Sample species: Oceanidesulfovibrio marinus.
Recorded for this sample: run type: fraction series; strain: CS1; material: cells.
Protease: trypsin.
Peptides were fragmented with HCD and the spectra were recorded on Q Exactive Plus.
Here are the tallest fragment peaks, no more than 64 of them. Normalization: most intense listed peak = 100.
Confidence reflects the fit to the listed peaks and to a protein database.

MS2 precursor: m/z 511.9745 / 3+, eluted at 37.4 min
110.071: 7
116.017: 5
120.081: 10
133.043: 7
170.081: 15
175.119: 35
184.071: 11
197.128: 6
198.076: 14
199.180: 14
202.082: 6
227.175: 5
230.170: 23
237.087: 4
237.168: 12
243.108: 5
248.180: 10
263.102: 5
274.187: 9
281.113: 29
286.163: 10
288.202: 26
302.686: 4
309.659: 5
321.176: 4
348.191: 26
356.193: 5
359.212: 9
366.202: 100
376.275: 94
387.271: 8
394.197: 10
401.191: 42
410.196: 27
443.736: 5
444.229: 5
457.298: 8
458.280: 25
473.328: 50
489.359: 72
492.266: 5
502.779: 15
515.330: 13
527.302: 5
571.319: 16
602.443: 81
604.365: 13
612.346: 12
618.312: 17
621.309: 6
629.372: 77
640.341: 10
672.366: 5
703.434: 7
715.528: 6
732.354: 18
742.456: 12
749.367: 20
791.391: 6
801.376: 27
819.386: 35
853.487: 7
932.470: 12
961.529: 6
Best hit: [+229.1629]-EVC[+57.0215]NSILIK[+229.1629], 99%
PTMs: a TMT 6/10/11-plex tag on the N-terminus, carbamidomethylation on C3 and a TMT 6/10/11-plex tag on K9
Precursor error: +1.0 ppm
Bond coverage: 8 of 8
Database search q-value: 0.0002
Protein: Enolase (eno, A0A6P1ZJP1)
Species: Oceanidesulfovibrio marinus
Order not fixed by the main ion series: none
Fragment annotation: 133.043 imm. C(cam), 230.170 cleaved tag, 359.212 b1, 376.275 y1, 458.280 b2, 489.359 y2, 602.443 y3, 618.312 b3, 715.528 y4, 732.354 b4, 791.391 a5, 801.376 b5-H2O, 819.386 b5, 932.470 b6
Another precursor seems to contribute: [+229.1629]-FDEAGITPADIR (3+), giving 175.119 y1, 288.202 y2, 492.266 b2, 571.319 y5, 621.309 b3, 672.366 y6, 749.367 b5